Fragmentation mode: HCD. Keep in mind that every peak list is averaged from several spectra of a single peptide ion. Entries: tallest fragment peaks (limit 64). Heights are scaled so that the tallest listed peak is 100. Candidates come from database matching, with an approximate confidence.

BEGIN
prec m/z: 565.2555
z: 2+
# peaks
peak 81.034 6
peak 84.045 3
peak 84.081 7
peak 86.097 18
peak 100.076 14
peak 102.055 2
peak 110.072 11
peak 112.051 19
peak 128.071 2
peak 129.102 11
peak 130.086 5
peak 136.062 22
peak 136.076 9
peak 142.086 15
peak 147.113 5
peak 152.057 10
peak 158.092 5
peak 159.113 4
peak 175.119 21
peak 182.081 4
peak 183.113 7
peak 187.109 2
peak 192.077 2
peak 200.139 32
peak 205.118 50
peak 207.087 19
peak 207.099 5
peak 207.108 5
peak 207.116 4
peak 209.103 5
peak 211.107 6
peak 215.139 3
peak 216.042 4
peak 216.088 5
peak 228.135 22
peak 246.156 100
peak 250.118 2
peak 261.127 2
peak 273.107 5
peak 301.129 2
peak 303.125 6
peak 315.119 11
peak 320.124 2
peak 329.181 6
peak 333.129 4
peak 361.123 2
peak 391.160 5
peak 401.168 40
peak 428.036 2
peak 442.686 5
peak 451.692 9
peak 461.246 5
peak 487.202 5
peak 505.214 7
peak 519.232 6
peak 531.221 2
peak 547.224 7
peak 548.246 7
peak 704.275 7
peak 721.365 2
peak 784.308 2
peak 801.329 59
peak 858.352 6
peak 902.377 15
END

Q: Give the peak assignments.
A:
y1 +R 175.12
y2 +A 246.16
y4 +QS 461.25
y5 +Y[Phospho] 704.28
y6 +P 801.33
y6++ 401.17
y7 +T 902.38
y7++ 451.69
b2 +NL 228.14
b3 +T 329.18
y1-NH3 158.09
y6-NH3 784.31
y7-H2O++ 442.69
b2-NH3 211.11
a2 200.14
internal LT 215.14
imm. Q-NH3 84.05
imm. L/I 86.10
imm. Y 136.08
imm. Y(ph) 216.04

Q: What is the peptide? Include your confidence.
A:
  NLTPY[Phospho]QSAR - 99%

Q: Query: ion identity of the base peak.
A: The peak at m/z 246.156 is the ion y2, which here means the last 2 residues (AR), charge 1+.

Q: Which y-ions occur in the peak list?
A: y1, y2, y4, y5, y6 and y7.

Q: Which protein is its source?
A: Histidinol-phosphate aminotransferase (hisC, P06986), residues 16 to 24.

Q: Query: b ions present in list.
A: b2 and b3.